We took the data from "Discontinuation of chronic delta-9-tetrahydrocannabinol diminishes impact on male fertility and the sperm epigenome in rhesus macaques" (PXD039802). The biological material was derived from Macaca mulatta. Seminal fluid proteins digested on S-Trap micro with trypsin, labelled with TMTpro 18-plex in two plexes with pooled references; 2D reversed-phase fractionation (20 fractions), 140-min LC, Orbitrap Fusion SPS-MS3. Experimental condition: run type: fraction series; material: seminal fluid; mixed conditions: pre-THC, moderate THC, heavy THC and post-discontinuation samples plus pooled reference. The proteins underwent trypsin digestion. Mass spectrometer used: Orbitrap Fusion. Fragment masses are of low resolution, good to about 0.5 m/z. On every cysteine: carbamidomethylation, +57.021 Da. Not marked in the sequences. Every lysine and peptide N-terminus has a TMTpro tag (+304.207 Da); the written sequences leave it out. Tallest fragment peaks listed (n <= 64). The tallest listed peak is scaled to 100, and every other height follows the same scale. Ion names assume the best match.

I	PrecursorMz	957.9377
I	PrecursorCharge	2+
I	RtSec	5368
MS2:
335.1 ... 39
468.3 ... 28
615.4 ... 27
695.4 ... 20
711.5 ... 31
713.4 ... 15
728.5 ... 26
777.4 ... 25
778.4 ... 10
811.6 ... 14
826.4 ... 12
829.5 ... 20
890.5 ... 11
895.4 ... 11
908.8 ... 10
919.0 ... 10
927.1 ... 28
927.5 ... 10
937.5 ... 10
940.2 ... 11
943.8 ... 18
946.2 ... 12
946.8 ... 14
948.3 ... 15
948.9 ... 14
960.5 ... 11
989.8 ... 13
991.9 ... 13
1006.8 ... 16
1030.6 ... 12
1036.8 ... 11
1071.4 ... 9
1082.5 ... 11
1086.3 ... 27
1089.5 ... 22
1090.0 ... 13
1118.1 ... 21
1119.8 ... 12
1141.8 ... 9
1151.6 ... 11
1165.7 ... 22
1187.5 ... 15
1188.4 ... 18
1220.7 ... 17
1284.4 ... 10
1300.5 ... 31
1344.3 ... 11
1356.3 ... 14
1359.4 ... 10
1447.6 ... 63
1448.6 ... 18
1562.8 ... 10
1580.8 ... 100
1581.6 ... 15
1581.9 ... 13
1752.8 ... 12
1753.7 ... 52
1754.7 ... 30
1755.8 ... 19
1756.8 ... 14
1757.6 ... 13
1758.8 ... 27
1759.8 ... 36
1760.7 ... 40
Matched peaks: y2 (335.1); b1 (468.3); b2 (615.4); y6 (695.4); b3 (728.5); b4-H2O (811.6); y7 (826.4); b4 (829.5); p-H2O++ (948.9); b5 (960.5); y9 (1086.3); b6 (1089.5); y10 (1187.5); b7 (1220.7); y11 (1300.5); y12 (1447.6); y12 13C (1448.6); b11-H2O (1562.8); b11 (1580.8)
Call: YFLTMEMGSTDCR - 99%
Modified residues: only the fixed ones | Molecular formula: C75[13C]7H128N18[15N]2O26S3 | Calculated monoisotopic mass: 1913.8646 Da | Precursor error: -2.0 ppm | Cleavages seen: 8 of 12 | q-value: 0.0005 | Measured neutral mass: 1913.861 Da | Order not shown by the fragments: G8-D11, C12-R13